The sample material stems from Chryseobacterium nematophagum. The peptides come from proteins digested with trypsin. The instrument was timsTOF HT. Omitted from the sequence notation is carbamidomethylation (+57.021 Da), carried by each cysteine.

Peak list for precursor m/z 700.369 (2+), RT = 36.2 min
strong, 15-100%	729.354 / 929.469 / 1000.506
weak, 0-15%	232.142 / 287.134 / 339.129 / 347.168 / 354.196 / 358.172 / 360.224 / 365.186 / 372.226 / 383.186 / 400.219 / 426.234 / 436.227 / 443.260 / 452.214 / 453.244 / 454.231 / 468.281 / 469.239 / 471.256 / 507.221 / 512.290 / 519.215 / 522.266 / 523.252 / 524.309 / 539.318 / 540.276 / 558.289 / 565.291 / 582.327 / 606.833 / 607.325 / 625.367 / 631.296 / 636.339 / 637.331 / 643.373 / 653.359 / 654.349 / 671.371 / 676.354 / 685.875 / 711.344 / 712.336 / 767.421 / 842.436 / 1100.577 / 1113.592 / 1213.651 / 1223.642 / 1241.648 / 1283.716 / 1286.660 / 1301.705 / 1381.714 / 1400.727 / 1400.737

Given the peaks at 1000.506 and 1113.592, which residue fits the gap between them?
Taking the difference yields 113.086, in agreement with leucine or isoleucine (L/I), residue mass 113.084.

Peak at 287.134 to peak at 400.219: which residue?
The gap comes to 113.085. The residue that fits is leucine or isoleucine (L/I), residue mass 113.084.

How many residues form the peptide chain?
Length: 14 residues.

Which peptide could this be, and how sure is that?
TGQLASIPIGDN[+0.9840]GR
Chance of being right: 98%

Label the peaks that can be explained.
* 232.14 = y2 +GR
* 347.17 = y3 +N[+0.9840]
* 519.22 = y5 +GD
* 729.35 = y7 +PI
* 842.44 = y8 +I
* 929.47 = y9 +S
* 1000.51 = y10 +A
* 1113.59 = y11 +L
* 1241.65 = y12 +Q
* 287.13 = b3 +TGQ
* 400.22 = b4 +L
* 471.26 = b5 +A
* 558.29 = b6 +S
* 671.37 = b7 +I
* 711.34 = y7-H2O
* 1223.64 = y12-H2O
* 453.24 = b5-H2O
* 454.23 = b5-NH3
* 540.28 = b6-H2O
* 653.36 = b7-H2O
* 654.35 = b7-NH3
* 372.23 = a4
* 443.26 = a5
* 643.37 = a7

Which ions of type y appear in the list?
y2, y3, y5, y7, y8, y9, y10, y11 and y12.

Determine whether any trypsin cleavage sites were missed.
None.

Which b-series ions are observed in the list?
b3, b4, b5, b6 and b7.